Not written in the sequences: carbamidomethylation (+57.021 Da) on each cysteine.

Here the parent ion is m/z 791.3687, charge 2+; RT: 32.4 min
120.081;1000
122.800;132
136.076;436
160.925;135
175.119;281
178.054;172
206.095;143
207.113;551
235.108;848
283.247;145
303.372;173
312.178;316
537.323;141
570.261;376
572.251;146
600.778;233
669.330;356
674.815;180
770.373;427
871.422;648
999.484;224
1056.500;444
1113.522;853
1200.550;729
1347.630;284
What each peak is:
mz,ion
175.12,y1 +R
312.18,y2 +H
570.26,y4 +EE
669.33,y5 +V
770.37,y6 +T
871.42,y7 +T
999.48,y8 +Q
1056.50,y9 +G
1113.52,y10 +G
1200.55,y11 +S
600.78,y11^2
1347.63,y12 +F
235.11,b2 +YA
207.11,a2
120.08,imm F
136.08,imm Y
Potential peptides: {"YAFSGGQTTVEEHR": "high"}
Mods: none
Calculated monoisotopic mass: 1580.7219 Da
Matched intensity: 85%
Bonds covered: 11 of 13
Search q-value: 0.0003

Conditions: Digestion of the proteins employed trypsin. Mass spectrometer Q Exactive, fragmentation HCD.